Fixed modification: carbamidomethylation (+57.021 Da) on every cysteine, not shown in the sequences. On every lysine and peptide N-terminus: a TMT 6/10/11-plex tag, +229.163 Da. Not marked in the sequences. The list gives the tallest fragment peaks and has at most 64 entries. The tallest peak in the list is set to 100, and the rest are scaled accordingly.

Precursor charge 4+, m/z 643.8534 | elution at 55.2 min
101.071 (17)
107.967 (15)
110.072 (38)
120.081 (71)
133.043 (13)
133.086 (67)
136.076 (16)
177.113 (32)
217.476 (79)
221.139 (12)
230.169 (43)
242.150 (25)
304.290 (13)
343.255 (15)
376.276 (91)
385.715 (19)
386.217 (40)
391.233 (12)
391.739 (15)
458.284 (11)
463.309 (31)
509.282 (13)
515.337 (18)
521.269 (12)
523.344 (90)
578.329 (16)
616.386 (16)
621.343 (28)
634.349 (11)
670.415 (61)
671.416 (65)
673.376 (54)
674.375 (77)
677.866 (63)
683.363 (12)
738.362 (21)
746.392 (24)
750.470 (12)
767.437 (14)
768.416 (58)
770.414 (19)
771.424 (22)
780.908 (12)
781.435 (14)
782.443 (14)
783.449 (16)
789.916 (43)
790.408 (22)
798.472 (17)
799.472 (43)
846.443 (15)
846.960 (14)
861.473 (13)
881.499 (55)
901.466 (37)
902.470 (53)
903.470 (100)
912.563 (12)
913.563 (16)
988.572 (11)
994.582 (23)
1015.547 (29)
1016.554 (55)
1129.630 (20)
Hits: unknown
Neutral mass: 2571.384 Da

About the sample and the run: The origin of the sample is Rattus norvegicus. The sample: material: adenohypophysis; multiplexed conditions: negative control and GnRH (gonadorelin) treated. The digesting enzyme was trypsin. Fragment spectra were generated by HCD and measured on Q Exactive HF.